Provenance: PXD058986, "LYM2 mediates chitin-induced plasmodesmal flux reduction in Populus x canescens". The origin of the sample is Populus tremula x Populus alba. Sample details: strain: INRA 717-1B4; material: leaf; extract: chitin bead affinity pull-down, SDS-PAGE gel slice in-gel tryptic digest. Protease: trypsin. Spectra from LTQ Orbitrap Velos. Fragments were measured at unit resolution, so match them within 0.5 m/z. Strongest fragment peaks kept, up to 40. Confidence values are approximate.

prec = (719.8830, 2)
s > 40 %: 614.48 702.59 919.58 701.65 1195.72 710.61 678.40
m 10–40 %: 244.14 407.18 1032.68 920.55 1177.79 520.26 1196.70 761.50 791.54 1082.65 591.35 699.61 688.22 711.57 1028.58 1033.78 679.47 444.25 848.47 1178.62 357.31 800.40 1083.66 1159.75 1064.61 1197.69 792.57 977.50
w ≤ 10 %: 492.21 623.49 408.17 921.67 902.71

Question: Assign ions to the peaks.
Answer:
357.31  y(3) +LPK
444.25  y(4) +S
591.35  y(5) +F
678.40  y(6) +S
791.54  y(7) +L
919.58  y(8) +Q
1032.68  y(9) +I
1195.72  y(10) +Y
407.18  b(3) +DQY
520.26  b(4) +I
761.50  b(6) +QL
848.47  b(7) +S
1082.65  b(9) +FS
977.50  b(8)-H2O
1064.61  b(9)-H2O
492.21  a(4)
244.14  b(2) or y(2)
710.61  precursor-H2O^2+
408.17  b(3) iso1
679.47  y(6) iso1
792.57  y(7) iso1
920.55  y(8) iso1
1033.78  y(9) iso1
1083.66  b(9) iso1
1196.70  y(10) iso1

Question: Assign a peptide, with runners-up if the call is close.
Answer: DQYIQLSFSLPK [confident, 99%]